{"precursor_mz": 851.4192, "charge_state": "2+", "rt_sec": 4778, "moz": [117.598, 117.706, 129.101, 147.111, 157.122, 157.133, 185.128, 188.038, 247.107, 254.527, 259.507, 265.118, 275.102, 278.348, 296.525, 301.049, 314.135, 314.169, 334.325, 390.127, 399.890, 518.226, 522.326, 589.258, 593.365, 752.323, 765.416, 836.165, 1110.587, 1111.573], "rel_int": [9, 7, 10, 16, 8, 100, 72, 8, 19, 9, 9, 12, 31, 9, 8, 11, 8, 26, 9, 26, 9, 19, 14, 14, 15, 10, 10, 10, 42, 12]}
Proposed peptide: AIEYDPTFGDAYVLK
Confidence: 99%
Not ruled out: n/a
Mods: none; Formula: C80H116N16O25; Calculated monoisotopic mass: 1700.8298 Da; Error: -3.5 ppm; Intensity explained: 62%; Bond coverage: 7 of 14; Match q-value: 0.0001; Protein's organism: Nitrospira moscoviensis; Measured neutral mass: 1700.824 Da
Fragment annotation: y1 at 147.111, y4 at 522.326, y5 at 593.365, y7 at 765.416, y10 at 1110.587, b2 at 185.128, b3 at 314.169, y1-H2O at 129.101, a2 at 157.133, internal DPT at 314.135, internal PTFGD at 518.226, internal PTFGDA at 589.258

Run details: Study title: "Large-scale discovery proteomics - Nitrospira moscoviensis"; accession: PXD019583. The sample was prepared from Nitrospira moscoviensis. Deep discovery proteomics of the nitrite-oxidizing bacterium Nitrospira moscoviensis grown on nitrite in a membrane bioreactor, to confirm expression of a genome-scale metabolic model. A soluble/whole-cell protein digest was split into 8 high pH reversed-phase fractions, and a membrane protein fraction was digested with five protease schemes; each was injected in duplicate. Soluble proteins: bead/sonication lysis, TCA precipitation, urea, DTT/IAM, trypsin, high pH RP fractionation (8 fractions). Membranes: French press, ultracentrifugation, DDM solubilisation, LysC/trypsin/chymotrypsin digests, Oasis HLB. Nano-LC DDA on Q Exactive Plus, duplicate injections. The sample: run type: fraction series; strain: M-1; genome: NZ_CP011801.1; material: cells; medium: NOB mineral salts medium with nitrite; setting: membrane bioreactor, steady state; extract: soluble protein fraction, high pH reversed-phase fractionated; fraction: high pH fraction 4. Proteolytic enzyme: trypsin.